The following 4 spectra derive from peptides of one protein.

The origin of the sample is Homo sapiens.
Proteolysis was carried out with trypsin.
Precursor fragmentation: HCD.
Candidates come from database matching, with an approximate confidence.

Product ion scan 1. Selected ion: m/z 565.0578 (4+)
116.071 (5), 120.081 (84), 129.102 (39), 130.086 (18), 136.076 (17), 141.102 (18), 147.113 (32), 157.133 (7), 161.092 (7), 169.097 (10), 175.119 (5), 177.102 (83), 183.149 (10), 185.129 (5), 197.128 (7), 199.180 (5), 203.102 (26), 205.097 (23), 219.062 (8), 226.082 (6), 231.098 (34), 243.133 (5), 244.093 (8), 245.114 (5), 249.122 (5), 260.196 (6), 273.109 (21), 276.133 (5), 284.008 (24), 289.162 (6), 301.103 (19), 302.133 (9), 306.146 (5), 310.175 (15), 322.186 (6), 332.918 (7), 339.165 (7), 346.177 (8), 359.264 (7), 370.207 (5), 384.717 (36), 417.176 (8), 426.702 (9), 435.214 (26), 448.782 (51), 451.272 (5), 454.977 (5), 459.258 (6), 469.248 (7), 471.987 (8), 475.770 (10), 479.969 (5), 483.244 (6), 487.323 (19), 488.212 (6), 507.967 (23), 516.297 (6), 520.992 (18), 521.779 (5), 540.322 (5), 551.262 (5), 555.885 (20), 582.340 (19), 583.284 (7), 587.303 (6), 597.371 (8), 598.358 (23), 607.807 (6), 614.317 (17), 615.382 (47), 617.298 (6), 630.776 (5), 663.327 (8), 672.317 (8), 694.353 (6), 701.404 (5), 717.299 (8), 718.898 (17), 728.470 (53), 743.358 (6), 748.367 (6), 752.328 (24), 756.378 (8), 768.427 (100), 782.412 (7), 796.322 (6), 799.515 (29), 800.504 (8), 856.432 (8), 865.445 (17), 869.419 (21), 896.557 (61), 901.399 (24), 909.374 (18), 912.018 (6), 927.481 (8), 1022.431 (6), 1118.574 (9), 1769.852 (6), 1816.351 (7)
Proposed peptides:
  GFTEALEKLENEPAIQQVLK	99%
Ion assignments: 147.113 [y1]; 260.196 [y2]; 359.264 [y3]; 487.323 [y4]; 615.382 [y5]; 728.470 [y6]; 799.515 [y7]; 896.557 [y8]; 448.782 [y8^2]; 912.018 [y16^2]; 205.097 [b2]; 306.146 [b3]; 1118.574 [b10]; 129.102 [y1-18]; 130.086 [y1-17]; 598.358 [y5-17]; 417.176 [b4-18]; 488.212 [b5-18]; 607.807 [b11-18^2]; 756.378 [b14-18^2]; 177.102 [a2]; 302.133 [internal TEA]; 370.207 [internal IQQ]; 120.081 [immonium F]

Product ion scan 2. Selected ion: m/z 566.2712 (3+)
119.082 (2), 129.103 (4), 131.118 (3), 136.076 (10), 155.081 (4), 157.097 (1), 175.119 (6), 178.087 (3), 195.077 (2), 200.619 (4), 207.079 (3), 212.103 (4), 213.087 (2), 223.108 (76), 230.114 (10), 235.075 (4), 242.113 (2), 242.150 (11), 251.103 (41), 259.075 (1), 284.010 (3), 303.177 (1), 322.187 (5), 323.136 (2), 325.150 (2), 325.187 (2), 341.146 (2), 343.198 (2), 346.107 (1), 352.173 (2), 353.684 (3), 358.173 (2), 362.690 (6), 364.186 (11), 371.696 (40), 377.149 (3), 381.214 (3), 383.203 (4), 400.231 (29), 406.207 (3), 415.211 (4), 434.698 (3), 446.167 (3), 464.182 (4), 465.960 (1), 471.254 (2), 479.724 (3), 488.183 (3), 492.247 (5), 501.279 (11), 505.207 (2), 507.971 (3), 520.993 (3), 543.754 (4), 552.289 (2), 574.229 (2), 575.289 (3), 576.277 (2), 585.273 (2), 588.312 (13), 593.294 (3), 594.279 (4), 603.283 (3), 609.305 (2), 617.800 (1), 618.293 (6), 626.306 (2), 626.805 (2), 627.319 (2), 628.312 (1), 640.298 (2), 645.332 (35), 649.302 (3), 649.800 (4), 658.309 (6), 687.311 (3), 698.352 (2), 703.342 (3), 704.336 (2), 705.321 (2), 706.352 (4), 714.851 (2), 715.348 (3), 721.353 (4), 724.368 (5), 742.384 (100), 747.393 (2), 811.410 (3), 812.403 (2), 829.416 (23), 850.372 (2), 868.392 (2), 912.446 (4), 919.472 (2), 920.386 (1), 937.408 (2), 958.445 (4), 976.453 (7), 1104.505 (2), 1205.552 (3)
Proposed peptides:
  SYLQTQM[Oxidation]SPGSTPQR	99%
Ion assignments: 175.119 [y1]; 303.177 [y2]; 400.231 [y3]; 200.619 [y3^2]; 501.279 [y4]; 588.312 [y5]; 645.332 [y6]; 742.384 [y7]; 371.696 [y7^2]; 829.416 [y8]; 415.211 [y8^2]; 976.453 [y9]; 1104.505 [y10]; 1205.552 [y11]; 603.283 [y11^2]; 251.103 [b2]; 364.186 [b3]; 492.247 [b4]; 593.294 [b5]; 721.353 [b6]; 868.392 [b7]; 383.203 [y3-17]; 627.319 [y6-18]; 628.312 [y6-17]; 724.368 [y7-18]; 362.690 [y7-18^2]; 811.410 [y8-18]; 406.207 [y8-18^2]; 958.445 [y9-18]; 479.724 [y9-18^2]; 543.754 [y10-18^2]; 594.279 [y11-18^2]; 658.309 [y12-18^2]; 714.851 [y13-18^2]; 715.348 [y13-17^2]; 575.289 [b5-18]; 703.342 [b6-18]; 850.372 [b7-18]; 937.408 [b8-18]; 223.108 [a2]; 155.081 [internal PG]; 207.079 [internal M[Oxidation]S-28]; 212.103 [internal QT-18]; 230.114 [internal QT]; 235.075 [internal M[Oxidation]S]; 242.113 [internal SPG]; 242.150 [internal LQ]; 325.187 [internal LQT-18]; 343.198 [internal LQT]; 358.173 [internal QTQ]; 377.149 [internal TQM[Oxidation]]; 464.182 [internal TQM[Oxidation]S]; 471.254 [internal LQTQ]; 505.207 [internal QTQM[Oxidation]]; 136.076 [immonium Y]

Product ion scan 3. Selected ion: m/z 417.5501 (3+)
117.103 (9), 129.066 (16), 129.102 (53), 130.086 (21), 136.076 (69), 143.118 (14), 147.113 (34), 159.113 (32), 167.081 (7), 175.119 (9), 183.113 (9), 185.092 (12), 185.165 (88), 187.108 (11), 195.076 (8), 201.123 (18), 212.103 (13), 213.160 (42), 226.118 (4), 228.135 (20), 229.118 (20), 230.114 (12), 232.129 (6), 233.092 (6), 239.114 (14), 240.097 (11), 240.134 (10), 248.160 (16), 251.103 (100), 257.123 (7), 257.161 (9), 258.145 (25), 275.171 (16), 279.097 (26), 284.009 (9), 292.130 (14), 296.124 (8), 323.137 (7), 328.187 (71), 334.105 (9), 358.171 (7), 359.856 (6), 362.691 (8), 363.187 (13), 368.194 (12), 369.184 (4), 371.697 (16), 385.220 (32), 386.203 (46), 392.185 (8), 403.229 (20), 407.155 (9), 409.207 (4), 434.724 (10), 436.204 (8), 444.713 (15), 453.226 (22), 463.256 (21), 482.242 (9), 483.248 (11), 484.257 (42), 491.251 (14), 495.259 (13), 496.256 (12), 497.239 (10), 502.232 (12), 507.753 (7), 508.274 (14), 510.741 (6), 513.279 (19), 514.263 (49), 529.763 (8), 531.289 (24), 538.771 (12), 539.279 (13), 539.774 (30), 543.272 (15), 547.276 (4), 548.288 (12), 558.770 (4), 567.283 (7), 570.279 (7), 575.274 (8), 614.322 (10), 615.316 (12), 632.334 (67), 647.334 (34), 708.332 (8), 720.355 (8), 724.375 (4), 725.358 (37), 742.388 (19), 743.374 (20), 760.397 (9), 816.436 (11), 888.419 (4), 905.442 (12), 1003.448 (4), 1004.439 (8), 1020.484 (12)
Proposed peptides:
  VLDYQTQQQK	99%
Ion assignments: 147.113 [y1]; 275.171 [y2]; 403.229 [y3]; 531.289 [y4]; 632.334 [y5]; 760.397 [y6]; 213.160 [b2]; 328.187 [b3]; 491.251 [b4]; 720.355 [b6]; 129.102 [y1-18]; 130.086 [y1-17]; 257.161 [y2-18]; 258.145 [y2-17]; 385.220 [y3-18]; 386.203 [y3-17]; 513.279 [y4-18]; 514.263 [y4-17]; 614.322 [y5-18]; 615.316 [y5-17]; 742.388 [y6-18]; 743.374 [y6-17]; 371.697 [y6-18^2]; 905.442 [y7-18]; 453.226 [y7-18^2]; 1020.484 [y8-18]; 510.741 [y8-18^2]; 567.283 [y9-18^2]; 185.165 [a2]; 463.256 [a4]; 201.123 [internal LD-28]; 212.103 [internal QT-18]; 229.118 [internal LD]; 230.114 [internal QT]; 251.103 [internal DY-28]; 257.123 [internal QQ]; 279.097 [internal DY]; 292.130 [internal YQ]; 358.171 [internal QTQ]; 407.155 [internal DYQ]; 136.076 [immonium Y]

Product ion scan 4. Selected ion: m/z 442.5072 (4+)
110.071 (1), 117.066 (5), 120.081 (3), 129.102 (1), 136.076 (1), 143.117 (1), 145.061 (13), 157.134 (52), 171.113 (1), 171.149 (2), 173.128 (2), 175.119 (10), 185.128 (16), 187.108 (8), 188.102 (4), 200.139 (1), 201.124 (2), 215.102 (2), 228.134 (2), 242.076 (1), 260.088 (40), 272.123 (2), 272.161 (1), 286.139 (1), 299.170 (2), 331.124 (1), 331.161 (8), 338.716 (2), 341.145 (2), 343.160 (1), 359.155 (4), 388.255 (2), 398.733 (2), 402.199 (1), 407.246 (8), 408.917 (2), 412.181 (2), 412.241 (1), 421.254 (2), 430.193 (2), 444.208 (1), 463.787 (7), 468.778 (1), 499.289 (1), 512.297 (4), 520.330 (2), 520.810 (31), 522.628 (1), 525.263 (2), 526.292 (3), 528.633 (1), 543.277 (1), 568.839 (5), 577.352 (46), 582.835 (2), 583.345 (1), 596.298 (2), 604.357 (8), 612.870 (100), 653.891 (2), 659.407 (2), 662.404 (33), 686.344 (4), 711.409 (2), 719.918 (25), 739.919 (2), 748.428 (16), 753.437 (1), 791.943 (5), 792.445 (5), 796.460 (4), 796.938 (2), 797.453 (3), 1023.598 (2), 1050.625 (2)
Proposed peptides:
  ALSGDVALNIHRVFVR	99%
Ion assignments: 175.119 [y1]; 421.254 [y3]; 520.330 [y4]; 338.716 [y5^2]; 407.246 [y6^2]; 463.787 [y7^2]; 520.810 [y8^2]; 577.352 [y9^2]; 612.870 [y10^2]; 408.917 [y10^3]; 662.404 [y11^2]; 719.918 [y12^2]; 748.428 [y13^2]; 499.289 [y13^3]; 791.943 [y14^2]; 185.128 [b2]; 272.161 [b3]; 444.208 [b5]; 543.277 [b6]; 796.460 [y6-17]; 398.733 [y6-17^2]; 512.297 [y8-17^2]; 568.839 [y9-17^2]; 604.357 [y10-17^2]; 653.891 [y11-17^2]; 711.409 [y12-17^2]; 739.919 [y13-17^2]; 525.263 [b6-18]; 596.298 [b7-18]; 157.134 [a2]; 117.066 [internal SG-28]; 143.117 [internal VA-28]; 145.061 [internal SG]; 171.113 [internal VA]; 173.128 [internal LS-28]; 187.108 [internal DV-28]; 200.139 [internal LN-28]; 201.124 [internal LS]; 215.102 [internal DV]; 228.134 [internal LN]; 242.076 [internal SGD-18]; 260.088 [internal SGD]; 272.123 [internal GDV]; 286.139 [internal DVA]; 299.170 [internal ALN]; 343.160 [internal GDVA]; 359.155 [internal SGDV]; 110.071 [immonium H]; 120.081 [immonium F]; 792.445 [y14^2 isotope]

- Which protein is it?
  Peroxisomal acyl-coenzyme A oxidase 2 (ACOX2, Q99424).

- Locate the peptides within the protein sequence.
  ALSGDVALNIHRVFVR (109-124), VLDYQTQQQK (337-346), SYLQTQMSPGSTPQR (454-468), GFTEALEKLENEPAIQQVLK (554-573).

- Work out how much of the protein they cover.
  Sequence coverage is 9% (61 of 681 residues).